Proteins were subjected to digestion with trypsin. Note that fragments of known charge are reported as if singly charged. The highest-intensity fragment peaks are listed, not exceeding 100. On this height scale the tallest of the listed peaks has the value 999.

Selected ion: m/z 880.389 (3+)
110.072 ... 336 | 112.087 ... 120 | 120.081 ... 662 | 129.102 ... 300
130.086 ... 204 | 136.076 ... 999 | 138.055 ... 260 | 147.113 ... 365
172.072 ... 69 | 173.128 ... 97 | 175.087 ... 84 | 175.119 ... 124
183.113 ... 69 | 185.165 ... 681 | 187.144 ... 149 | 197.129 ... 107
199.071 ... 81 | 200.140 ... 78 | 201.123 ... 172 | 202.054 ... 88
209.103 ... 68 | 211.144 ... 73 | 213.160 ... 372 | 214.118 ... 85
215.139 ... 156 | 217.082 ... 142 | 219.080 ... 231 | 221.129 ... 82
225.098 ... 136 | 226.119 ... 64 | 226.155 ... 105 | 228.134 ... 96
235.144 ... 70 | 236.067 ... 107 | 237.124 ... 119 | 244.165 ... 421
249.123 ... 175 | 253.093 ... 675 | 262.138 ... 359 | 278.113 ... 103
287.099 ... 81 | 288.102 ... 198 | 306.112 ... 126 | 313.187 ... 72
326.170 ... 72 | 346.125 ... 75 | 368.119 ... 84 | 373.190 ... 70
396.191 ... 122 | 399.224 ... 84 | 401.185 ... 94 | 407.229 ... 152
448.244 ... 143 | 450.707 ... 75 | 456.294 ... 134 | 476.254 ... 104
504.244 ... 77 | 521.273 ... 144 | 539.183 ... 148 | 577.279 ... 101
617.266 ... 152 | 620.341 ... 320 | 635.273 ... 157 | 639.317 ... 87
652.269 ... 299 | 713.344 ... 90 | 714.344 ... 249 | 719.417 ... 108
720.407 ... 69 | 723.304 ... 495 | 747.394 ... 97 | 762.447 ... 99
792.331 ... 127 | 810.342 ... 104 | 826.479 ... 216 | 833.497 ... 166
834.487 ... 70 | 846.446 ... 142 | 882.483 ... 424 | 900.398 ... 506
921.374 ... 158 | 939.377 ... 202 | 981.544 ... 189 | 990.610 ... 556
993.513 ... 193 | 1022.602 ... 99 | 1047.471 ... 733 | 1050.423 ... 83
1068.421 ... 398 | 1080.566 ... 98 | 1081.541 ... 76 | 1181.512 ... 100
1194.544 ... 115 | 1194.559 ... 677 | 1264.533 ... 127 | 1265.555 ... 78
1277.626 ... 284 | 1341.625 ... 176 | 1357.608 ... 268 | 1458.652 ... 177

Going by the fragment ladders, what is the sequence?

Since the precursor at m/z 880.389 has charge 3+, its neutral mass is 2638.145 Da.

y series (read from the C-terminus; start 19.018, water plus a proton):
y1 147.113: +128.095 = K
y2 262.138: +115.025 = D
y4 448.244: +186.106 = a gap that could be S + V
y5 577.279: +129.035 = E
y6 714.344: +137.065 = H
y8 900.398: +186.054 = a gap that could be A + D, or E + G
y9 1047.471: +147.073 = F
y10 1194.544: +147.073 = F
y11 1357.608: +163.064 = Y
y12 1458.652: +101.044 = T
MH+ - last y ion: 1180.50 = unidentified residues

The b-ion series, read from the N-terminus, with a start of 1.007 (one proton):
b2 253.093: +252.086 = a gap that could be D + H
b3 368.119: +115.026 = D
b5 539.183: +171.064 = a gap that could be G + N
b6 652.269: +113.086 = L/I
b7 723.304: +71.035 = A
b8 810.342: +87.038 = S
b9 939.377: +129.035 = E
b10 1068.421: +129.044 = E
b11 1181.512: +113.091 = L/I

Reading, N- to C-terminus: (252.086 Da)D(171.064 Da)LASEELTYFF(186.054 Da)HE(186.106 Da)DK (unresolved stretches are given as masses). Read L as L or I.

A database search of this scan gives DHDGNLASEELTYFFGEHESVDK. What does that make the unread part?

252.086: DH, 252.086 by calculation
171.064: GN, 171.064 by calculation
186.054: GE, 186.064 by calculation
186.106: SV, 186.100 by calculation
Calculated mass 2638.146 Da; observed 2638.145 Da.

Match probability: 99%
What each peak is:
Imm-Y	136.076
y9+	1047.471
b2+	253.093
Imm-F	120.081
y8+	900.398
b7+	723.304
b10+	1068.421
y1+	147.113
y2+	262.138
Imm-H	110.072
y1-H2O+	129.102
b6+	652.269
y11+	1357.608
y6+	714.344
y1-NH3+	130.086
b9+	939.377
y12+	1458.652
b9-H2O+	921.374
int(LT)	215.139
int(LT-CO)	187.144
b5+	539.183
y4+	448.244
int(SE)	217.082
a2+	225.098
b12-H2O+	1264.533
b8-H2O+	792.331
y10+	1194.544
int(LT-H2O)	197.129
b8+	810.342
y5+	577.279
b11+	1181.512
int(NL)	228.134
b3+	368.119
b10-H2O+	1050.423
int(SE-H2O)	199.071
int(DGN)	287.099
int(NL-CO)	200.140
y8++	450.707
int(SEE)	346.125
int(GN)	172.072